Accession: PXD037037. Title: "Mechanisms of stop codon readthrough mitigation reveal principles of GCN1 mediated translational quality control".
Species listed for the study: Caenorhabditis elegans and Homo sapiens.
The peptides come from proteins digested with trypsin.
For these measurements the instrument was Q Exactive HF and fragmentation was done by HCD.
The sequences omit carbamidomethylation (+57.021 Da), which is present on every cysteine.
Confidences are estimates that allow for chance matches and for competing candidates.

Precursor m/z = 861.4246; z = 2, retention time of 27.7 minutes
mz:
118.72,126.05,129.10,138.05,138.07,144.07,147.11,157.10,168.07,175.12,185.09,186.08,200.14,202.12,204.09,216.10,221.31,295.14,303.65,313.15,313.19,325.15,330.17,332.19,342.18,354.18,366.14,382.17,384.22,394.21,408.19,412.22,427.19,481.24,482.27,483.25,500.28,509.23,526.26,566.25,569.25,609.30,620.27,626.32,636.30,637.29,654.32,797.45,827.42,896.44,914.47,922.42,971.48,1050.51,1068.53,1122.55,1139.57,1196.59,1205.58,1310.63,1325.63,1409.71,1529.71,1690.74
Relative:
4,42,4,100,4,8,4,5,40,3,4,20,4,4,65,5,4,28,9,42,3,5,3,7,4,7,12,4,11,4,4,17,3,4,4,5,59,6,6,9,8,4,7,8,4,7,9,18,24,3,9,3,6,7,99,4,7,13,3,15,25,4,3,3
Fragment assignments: y1-H2O+ 129.10, y1+ 147.11, a2+ 157.10, b2+ 185.09, internal SQ 216.10, b3-H2O+ 295.14, b3+ 313.15, y3+ 332.19, internal QVN 342.18, internal PAGQ 354.18, a4+ 384.22, b4-H2O+ 394.21, b4+ 412.22, y5-NH3+ 483.25, y5+ 500.28, b5-NH3+ 509.23, b5+ 526.26, b6-NH3+ 566.25, internal PGSPTE 569.25, a7+ 626.32, b7-H2O+ 636.30, b7-NH3+ 637.29, b7+ 654.32, y8+ 827.42, y9-H2O+ 896.44, y10+ 971.48, y11-H2O+ 1050.51, y11+ 1068.53, y12+ 1139.57, y13+ 1196.59, y14+ 1310.63, y15+ 1409.71
Call: PSQVNGAPGSPTEPAGQK, high
PTMs: none | Calculated mass: 1720.8380 Da | Bonds covered: 11 of 17 | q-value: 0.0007 | Source protein: Myb-binding protein 1A (MYBBP1A, Q9BQG0) | Location: 1258-1275 | Order not fixed by the main ion series: P1-S2, G9-S10, P11-E13, P14-A15, G16-Q17